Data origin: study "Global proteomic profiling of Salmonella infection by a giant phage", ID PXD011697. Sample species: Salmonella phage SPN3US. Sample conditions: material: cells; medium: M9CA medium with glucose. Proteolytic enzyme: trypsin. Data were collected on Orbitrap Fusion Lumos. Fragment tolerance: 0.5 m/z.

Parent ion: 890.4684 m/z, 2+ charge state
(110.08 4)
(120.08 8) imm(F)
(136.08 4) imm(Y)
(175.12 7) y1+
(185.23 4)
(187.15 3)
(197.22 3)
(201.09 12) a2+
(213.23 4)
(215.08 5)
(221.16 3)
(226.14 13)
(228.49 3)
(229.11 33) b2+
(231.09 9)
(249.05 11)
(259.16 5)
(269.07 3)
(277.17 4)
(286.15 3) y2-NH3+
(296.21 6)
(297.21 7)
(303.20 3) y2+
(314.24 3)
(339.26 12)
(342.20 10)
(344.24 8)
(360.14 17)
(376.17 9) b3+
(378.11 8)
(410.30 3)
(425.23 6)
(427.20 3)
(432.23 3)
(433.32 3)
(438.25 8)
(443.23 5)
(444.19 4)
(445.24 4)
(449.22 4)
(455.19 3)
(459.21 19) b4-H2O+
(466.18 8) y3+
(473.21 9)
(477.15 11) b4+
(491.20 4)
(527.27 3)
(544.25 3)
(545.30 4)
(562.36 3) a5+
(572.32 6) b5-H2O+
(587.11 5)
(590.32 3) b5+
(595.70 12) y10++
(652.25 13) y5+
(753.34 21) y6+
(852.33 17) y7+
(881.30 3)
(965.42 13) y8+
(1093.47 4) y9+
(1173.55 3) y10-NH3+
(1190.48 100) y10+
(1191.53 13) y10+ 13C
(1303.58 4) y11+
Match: VEFTLPQLVTGEYQR
Posterior probability: 0.99
Chemical formula: C81H126N20O25
Calculated monoisotopic mass: 1778.9203 Da
Error: +1.1 ppm
Bonds covered: 12 of 14
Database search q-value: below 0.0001